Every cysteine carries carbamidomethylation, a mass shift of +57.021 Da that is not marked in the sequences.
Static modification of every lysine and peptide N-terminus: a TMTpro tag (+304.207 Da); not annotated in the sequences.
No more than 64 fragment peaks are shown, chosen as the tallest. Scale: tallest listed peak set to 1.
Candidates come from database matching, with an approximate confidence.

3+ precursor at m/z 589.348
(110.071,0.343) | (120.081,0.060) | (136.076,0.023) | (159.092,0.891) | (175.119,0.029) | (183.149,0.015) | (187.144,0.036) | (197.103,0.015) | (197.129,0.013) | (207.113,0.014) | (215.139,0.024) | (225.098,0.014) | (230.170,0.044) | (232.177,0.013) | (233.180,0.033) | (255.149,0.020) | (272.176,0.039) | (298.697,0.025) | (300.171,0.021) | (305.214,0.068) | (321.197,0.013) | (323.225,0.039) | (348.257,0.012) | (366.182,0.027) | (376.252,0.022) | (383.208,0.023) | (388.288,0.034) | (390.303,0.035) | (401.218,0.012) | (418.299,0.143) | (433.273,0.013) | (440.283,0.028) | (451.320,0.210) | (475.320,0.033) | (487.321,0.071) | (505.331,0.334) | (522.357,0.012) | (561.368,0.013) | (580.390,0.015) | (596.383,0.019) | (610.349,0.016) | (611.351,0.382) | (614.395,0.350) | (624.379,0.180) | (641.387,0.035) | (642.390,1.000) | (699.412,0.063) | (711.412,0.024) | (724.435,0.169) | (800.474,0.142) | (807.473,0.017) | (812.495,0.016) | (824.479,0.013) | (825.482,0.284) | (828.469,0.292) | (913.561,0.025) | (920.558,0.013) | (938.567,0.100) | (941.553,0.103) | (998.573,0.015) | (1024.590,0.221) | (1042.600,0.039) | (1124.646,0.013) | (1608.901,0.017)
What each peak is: 451.320 is y1 +K | 611.351 is y2 +C | 724.435 is y3 +L | 825.482 is y4 +T | 938.567 is y5 +L | 1124.646 is y6 +W | 418.299 is b1 +L | 505.331 is b2 +S | 642.390 is b3 +H | 828.469 is b4 +W | 941.553 is b5 +L | 1042.600 is b6 +T | 807.473 is y4-H2O | 920.558 is y5-H2O | 487.321 is b2-H2O | 624.379 is b3-H2O | 1024.590 is b6-H2O | 390.303 is a1 | 614.395 is a3 | 800.474 is a4 | 913.561 is a5 | 187.144 is internal LT-CO | 197.103 is internal SH-CO | 197.129 is internal LT-H2O | 215.139 is internal LT | 225.098 is internal SH | 272.176 is internal WL-CO | 300.171 is internal WL | 383.208 is internal WLT-H2O | 401.218 is internal WLT | 110.071 is immonium H | 159.092 is immonium W | 305.214 is intact tag
Proposed sequence: LSHWLTLCK (99%)
Calculated mass: 1765.0206 Da; Cleavages seen: 8 of 8; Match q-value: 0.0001; Source protein: HEAT repeat containing 5B (Heatr5b, A0ABK0LGW6); Position in protein: 1193-1201; Organism: Rattus norvegicus; Neutral mass: 1765.022 Da; Order not shown by the fragments: none

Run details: The sample was obtained from Rattus norvegicus. Experimental condition: material: hippocampus; time: aged (70 weeks old at start); tmt mix: ethanol gavage and water gavage rats; fraction: 3. Digestion of the proteins employed trypsin. Spectra from Q Exactive HF.